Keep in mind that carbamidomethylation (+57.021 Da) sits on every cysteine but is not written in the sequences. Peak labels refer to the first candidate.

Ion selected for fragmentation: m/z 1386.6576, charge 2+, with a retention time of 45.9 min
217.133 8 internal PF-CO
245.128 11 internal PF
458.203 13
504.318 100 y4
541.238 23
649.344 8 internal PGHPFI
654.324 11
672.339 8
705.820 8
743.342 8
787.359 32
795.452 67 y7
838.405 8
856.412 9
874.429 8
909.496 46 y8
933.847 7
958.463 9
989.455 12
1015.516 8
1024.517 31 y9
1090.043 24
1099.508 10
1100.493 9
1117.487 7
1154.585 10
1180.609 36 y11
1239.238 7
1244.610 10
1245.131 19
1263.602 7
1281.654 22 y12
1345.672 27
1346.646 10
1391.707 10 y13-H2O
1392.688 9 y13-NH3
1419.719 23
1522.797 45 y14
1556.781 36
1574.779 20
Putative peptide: VTPN(+0.98)GYTLDQCIQTGVDNPGHPFIK
Certainty: 65%
Other contenders: VTPNGYTLDQCIQTGVDNPGHPFIK via the M+1 peak, probability 15%; VTPNGYTLDQ(+0.98)CIQTGVDNPGHPFIK, probability 10%
Source protein: Creatine kinase S-type, mitochondrial (CKMT2, P17540)
Observed mass: 2771.301 Da

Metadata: Organism: Homo sapiens. Protease: trypsin. Fragmentation = HCD.